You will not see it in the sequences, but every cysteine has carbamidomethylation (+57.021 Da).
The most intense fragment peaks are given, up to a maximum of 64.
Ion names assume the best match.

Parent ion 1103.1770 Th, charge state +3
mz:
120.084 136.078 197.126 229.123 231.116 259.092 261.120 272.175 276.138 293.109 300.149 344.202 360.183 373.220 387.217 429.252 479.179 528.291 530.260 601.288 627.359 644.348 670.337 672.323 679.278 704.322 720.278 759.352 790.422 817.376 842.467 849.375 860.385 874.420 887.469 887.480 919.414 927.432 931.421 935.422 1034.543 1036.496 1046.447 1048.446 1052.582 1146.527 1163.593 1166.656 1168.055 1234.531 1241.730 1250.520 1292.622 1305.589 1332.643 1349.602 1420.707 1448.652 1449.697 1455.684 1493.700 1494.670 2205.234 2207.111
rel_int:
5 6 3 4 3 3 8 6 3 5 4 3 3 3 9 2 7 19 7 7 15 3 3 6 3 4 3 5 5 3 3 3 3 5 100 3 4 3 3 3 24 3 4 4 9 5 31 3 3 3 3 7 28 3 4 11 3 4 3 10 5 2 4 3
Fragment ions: 272.175 (y2 +PR) | 528.291 (y6) | 627.359 (y7 +V) | 790.422 (y8 +Y) | 887.469 (y9 +P) | 1034.543 (y10 +F) | 1163.593 (y11 +E) | 1292.622 (y12 +E) | 1455.684 (y13 +Y) | 530.260 (b5) | 601.288 (b6 +A) | 672.323 (b7 +A) | 1250.520 (b12) | 1349.602 (b13 +V) | 1448.652 (b14 +V) | 1494.670 (y28-H2O++) | 197.126 (int PV) | 259.092 (int EE) | 479.179 (int GYEE) | 136.078 (Imm-Y)
Hits:
1. GFPVEAASDFNDVVEAFGYEEFPYVGGAAPR 99%
Mods: none
Molecular formula: C153H211N35O48
Error: -1.6 ppm
Intensity explained: 64%
Bonds covered: 15 of 30
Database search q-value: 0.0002

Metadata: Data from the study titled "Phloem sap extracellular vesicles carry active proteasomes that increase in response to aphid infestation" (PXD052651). Species: Cucumis melo var. momordica. Phloem sap EVs purified, processed by automated SP3 on carboxylate magnetic beads, trypsin digested; nanoLC C18 60 min gradient on TripleTOF 6600plus, data-dependent acquisition. Protein digestion was performed with trypsin. Instrument for these spectra: TripleTOF 5600.